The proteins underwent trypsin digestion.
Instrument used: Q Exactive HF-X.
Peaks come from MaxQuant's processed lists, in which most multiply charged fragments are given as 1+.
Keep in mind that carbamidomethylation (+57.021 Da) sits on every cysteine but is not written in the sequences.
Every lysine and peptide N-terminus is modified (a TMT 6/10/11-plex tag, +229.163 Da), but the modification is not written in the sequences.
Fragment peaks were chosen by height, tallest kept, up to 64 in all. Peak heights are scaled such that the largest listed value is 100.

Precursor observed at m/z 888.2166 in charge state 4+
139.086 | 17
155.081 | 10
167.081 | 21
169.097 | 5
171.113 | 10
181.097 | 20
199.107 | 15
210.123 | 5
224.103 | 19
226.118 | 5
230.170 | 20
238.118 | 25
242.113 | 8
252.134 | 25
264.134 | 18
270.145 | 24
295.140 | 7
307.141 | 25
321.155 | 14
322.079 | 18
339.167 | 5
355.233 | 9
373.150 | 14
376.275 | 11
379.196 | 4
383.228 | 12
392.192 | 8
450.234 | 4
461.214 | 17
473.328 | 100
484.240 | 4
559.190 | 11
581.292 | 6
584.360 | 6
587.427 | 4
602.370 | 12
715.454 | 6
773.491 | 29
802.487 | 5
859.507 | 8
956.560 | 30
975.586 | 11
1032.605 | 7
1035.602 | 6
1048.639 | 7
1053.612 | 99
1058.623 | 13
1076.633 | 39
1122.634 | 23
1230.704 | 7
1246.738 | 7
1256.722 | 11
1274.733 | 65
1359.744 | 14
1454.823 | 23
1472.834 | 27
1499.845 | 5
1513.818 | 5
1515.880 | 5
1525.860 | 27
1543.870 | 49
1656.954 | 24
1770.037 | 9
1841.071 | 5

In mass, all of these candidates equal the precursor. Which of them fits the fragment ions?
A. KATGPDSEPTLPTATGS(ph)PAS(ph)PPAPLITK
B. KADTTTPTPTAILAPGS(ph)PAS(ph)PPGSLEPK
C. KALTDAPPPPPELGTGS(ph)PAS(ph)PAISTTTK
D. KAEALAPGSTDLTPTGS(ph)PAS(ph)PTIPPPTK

Option B. Matched b and y ions by option: 2 for A, 18 for B, 2 for C and 4 for D.

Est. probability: 99%
Ion assignments: PG internal 155.081, AP internal 169.097, TP-CO internal 171.113, TP-H2O internal 181.097, TP internal 199.107, PGS-H2O internal 224.103, APG internal 226.118, cleaved tag 230.170, PGS internal 242.113, PPG internal 252.134, PTA internal 270.145, PGS(ph) internal 322.079, PPGS internal 339.167, y1 376.275, PTAI internal 383.228, y2 473.328, PGSLE internal 484.240, PPGSLE internal 581.292, y3-H2O 584.360, b1 587.427, y3 602.370, y4 715.454, b3 773.491, y5 802.487, y6 859.507, y7 956.560, b5 975.586, y8-H2O 1035.602, a6 1048.639, y8 1053.612, b6-H2O 1058.623, b6 1076.633, y9-H3PO4 1122.634, a8 1246.738, b8-H2O 1256.722, b8 1274.733, b10-H2O 1454.823, b10 1472.834, a11 1515.880, b11-H2O 1525.860, b11 1543.870, b12 1656.954, b13 1770.037, b14 1841.071